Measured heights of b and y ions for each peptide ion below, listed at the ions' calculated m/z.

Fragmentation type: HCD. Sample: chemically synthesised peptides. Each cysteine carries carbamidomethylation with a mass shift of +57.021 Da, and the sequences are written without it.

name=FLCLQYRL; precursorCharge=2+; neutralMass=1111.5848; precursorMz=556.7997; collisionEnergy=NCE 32
m/z;Int.;ion
261.160;11;b2
288.203;5;y2
421.190;7;b3
426.723;6;y6(2+)
451.266;13;y3
579.325;25;y4
692.409;33;y5
852.440;100;y6
965.524;12;y7
$$$$

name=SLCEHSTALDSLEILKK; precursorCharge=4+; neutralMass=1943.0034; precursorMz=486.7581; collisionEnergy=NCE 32
m/z;Int.;ion
147.113;41;y1
201.123;50;b2
275.208;44;y2
315.713;3;y5(2+)
372.255;19;y6(2+)
388.292;41;y3
415.771;31;y7(2+)
473.284;19;y8(2+)
501.376;56;y4
529.826;6;y9(2+)
557.745;12;b10(2+)
581.970;44;y15(3+)
601.261;6;b11(2+)
627.255;6;b5
630.419;100;y5
743.503;34;y6
830.535;38;y7
886.372;16;b8
945.562;62;y8
1058.646;6;y9
1114.483;16;b10
$$$$

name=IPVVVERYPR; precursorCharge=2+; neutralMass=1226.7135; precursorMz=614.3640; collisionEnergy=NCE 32
m/z;Int.;ion
175.119;14;y1
211.144;14;b2
272.172;9;y2
310.213;9;b3
409.281;6;b4
410.227;2;y6(2+)
435.235;9;y3
459.761;6;y7(2+)
508.349;1;b5
509.296;5;y8(2+)
557.822;100;y9(2+)
591.336;16;y4
637.392;7;b6
720.379;4;y5
793.493;5;b7
819.447;6;y6
918.516;8;y7
956.556;3;b8
1017.584;8;y8
1053.609;3;b9
1114.637;4;y9
$$$$

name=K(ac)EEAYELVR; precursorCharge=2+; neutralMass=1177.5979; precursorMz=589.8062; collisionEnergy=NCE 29
m/z;Int.;ion
175.119;11;y1
274.187;6;y2
300.155;39;b2
387.271;10;y3
429.198;20;b3
500.235;7;b4
516.314;14;y4
663.298;2;b5
679.377;29;y5
750.414;39;y6
792.341;1;b6
879.457;100;y7
905.425;1;b7
1008.500;36;y8
$$$$

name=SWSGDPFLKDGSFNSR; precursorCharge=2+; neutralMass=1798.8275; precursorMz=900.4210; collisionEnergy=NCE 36
m/z;Int.;ion
175.119;16;y1
262.151;3;y2
274.119;49;b2
376.194;2;y3
455.723;4;y8(2+)
512.265;9;y9(2+)
523.262;3;y4
585.799;4;y10(2+)
610.294;3;y5
634.325;43;y11(2+)
667.316;100;y6
763.865;3;y14(2+)
777.320;2;b7
782.343;59;y7
910.438;62;y8
1023.522;40;y9
1170.590;16;y10
1267.643;69;y11
1439.691;3;y13
1526.723;8;y14
$$$$